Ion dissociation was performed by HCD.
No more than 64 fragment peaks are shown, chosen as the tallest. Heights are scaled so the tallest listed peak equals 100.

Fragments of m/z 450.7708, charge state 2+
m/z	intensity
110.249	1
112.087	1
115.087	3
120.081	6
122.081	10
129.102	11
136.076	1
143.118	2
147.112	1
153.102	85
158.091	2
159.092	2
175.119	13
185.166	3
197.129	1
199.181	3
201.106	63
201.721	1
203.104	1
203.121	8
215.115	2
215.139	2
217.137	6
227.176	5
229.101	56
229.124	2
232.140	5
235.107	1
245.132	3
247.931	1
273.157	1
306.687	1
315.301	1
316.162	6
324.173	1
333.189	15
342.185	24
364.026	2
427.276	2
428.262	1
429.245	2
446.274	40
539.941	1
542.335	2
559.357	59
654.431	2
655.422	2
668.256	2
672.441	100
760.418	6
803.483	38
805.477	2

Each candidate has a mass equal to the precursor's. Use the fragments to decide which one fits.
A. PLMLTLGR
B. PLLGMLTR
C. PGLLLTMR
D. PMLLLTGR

D

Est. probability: 0.99
Ions assigned: 175.119 (y1 +R); 232.140 (y2 +G); 333.189 (y3 +T); 446.274 (y4 +L); 559.357 (y5 +L); 672.441 (y6 +L); 803.483 (y7 +M); 229.101 (b2 +PM); 342.185 (b3 +L); 158.091 (y1-NH3); 215.115 (y2-NH3); 316.162 (y3-NH3); 428.262 (y4-H2O); 429.245 (y4-NH3); 542.335 (y5-NH3); 654.431 (y6-H2O); 655.422 (y6-NH3); 324.173 (b3-H2O); 201.106 (a2); 197.129 (int LT-H2O); 199.181 (int LL-CO); 215.139 (int LT); 217.137 (int ML-CO); 227.176 (int LL); 245.132 (int ML); 112.087 (immonium R-NH3)